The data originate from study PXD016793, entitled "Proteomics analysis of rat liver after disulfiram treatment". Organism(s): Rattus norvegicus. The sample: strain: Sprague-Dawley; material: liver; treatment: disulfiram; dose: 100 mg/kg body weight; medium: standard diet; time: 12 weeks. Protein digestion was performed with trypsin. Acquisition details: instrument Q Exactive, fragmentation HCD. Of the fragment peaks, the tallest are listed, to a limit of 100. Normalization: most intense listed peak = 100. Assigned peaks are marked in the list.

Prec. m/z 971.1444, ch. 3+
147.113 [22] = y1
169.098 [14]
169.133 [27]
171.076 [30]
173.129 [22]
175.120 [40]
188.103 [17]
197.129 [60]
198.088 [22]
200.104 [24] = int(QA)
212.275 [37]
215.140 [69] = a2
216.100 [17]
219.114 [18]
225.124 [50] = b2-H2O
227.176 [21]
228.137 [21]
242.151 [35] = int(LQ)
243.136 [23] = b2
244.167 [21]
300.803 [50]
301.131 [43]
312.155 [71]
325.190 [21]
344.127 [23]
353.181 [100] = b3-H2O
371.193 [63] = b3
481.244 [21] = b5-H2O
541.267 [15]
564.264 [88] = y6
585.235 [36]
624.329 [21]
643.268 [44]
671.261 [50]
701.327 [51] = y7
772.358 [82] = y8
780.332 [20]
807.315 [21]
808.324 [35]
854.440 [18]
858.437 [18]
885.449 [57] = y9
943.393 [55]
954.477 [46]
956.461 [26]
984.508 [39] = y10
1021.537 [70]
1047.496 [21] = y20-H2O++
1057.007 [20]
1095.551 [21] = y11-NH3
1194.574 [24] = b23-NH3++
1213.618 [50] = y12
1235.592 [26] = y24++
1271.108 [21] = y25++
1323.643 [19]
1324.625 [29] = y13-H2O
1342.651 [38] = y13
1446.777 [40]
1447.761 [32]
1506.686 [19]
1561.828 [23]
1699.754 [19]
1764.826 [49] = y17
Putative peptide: ELQAGTSLSLFGDSYETQVIAHGQ(deam)GSSK
How sure: fair